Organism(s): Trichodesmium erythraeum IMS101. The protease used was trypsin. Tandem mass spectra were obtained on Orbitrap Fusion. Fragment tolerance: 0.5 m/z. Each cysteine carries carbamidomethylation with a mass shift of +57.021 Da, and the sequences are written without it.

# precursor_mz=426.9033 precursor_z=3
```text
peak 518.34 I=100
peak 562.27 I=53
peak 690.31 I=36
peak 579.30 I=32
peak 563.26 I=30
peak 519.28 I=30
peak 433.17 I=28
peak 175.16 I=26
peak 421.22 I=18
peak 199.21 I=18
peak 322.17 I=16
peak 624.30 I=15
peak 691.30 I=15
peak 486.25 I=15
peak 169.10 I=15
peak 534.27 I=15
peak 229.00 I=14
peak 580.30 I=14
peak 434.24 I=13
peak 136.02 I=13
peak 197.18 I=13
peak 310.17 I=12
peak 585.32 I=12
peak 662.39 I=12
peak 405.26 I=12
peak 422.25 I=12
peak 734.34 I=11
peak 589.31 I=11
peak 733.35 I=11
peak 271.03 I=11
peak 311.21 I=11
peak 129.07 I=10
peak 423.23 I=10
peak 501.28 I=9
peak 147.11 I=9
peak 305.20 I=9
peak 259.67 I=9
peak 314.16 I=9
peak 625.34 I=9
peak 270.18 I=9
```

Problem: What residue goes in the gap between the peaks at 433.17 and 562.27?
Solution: Peak-to-peak difference 129.10; matches glutamate (E), residue mass 129.04.

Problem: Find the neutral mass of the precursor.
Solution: It is 1277.688 Da, since (m/z − 1.00728) × 3 gives that value.

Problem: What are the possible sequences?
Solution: RLYEQAPVFR (firm)

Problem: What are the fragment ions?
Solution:
m/z 518.34: y4
m/z 562.27: b4
m/z 690.31: b5
m/z 519.28: y4 13C
m/z 433.17: b3
m/z 175.16: y1
m/z 421.22: y3
m/z 322.17: y2
m/z 691.30: b5 13C
m/z 534.27: a4
m/z 136.02: imm(Y)
m/z 405.26: a3
m/z 589.31: y5
m/z 129.07: a1
m/z 501.28: y4-NH3
m/z 259.67: y4 2+
m/z 270.18: b2